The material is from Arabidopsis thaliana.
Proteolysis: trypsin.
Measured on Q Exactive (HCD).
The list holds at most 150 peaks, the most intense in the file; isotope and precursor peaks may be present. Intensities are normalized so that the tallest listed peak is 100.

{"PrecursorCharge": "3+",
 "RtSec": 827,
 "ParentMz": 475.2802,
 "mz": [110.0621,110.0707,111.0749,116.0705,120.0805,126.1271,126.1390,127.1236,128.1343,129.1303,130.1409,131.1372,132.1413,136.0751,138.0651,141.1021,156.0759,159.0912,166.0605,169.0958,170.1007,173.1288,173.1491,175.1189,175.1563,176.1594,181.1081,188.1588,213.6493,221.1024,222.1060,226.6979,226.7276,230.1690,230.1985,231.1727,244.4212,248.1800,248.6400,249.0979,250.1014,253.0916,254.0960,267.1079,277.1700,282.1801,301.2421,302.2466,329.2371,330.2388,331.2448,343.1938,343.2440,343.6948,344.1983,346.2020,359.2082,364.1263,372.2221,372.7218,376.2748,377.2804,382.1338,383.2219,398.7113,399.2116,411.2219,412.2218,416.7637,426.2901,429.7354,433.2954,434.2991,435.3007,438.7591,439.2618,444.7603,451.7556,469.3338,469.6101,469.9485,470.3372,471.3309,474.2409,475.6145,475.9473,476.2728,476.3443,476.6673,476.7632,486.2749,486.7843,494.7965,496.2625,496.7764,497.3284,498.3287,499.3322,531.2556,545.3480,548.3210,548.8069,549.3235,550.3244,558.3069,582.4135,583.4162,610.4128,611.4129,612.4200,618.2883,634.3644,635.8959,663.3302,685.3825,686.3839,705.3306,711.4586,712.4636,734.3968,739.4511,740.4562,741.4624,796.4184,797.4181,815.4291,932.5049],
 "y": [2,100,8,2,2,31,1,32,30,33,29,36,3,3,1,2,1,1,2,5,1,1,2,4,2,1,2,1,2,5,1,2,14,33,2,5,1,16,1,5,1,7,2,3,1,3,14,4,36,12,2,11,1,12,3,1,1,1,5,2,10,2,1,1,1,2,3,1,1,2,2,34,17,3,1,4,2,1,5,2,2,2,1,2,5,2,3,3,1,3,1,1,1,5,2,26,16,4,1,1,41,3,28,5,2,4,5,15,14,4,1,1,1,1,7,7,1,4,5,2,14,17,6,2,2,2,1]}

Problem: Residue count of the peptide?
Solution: 9 residues.

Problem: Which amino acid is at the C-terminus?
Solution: Lysine (K).

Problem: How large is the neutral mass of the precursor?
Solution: Using (m/z − 1.00728) × 3, the mass is 1422.819 Da.

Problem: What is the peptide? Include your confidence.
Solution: {"(tmt)-VPALEHN(deam)GK(tmt)": "99%"}

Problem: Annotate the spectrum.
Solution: 110.0707 H immonium, 111.0749 H immonium M+1, 126.1271 tag reporter, 127.1236 tag reporter, 128.1343 tag reporter, 129.1303 tag reporter, 130.1409 tag reporter, 131.1372 tag reporter, 132.1413 tag reporter M+1, 141.1021 PA-CO internal, 169.0958 PA internal, 170.1007 PA internal M+1, 230.1690 cleaved tag, 231.1727 cleaved tag M+1, 249.0979 EH-H2O internal, 250.1014 EH-H2O internal M+1, 253.0916 HN(deam) internal, 254.0960 HN(deam) internal M+1, 267.1079 EH internal, 282.1801 PAL internal, 301.2421 a1, 302.2466 a1 M+1, 329.2371 b1, 330.2388 b1 M+1, 331.2448 b1 M+2, 343.1938 y4++, 364.1263 EHN(deam)-H2O internal, 376.2748 y1, 377.2804 y1 M+1, 382.1338 EHN(deam) internal, 398.7113 y5-H2O++, 411.2219 PALE internal, 412.2218 PALE internal M+1, 426.2901 b2, 433.2954 y2, 434.2991 y2 M+1, 435.3007 y2 M+2, 438.7591 b6++, 469.3338 a3, 470.3372 a3 M+1, 497.3284 b3, 498.3287 b3 M+1, 499.3322 b3 M+2, 548.3210 y3, 549.3235 y3 M+1, 550.3244 y3 M+2, 582.4135 a4, 610.4128 b4, 685.3825 y4, 711.4586 a5, 739.4511 b5, 796.4184 y5-H2O

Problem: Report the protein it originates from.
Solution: Glutathione S-transferase L1 (GSTL1, Q6NLB0), residues 82 to 90; it is shared, with other genes numbering 8.

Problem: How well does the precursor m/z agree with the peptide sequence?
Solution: The theoretical value, m/z 475.2818, yields a relative error of -3.4 ppm.

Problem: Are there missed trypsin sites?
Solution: None.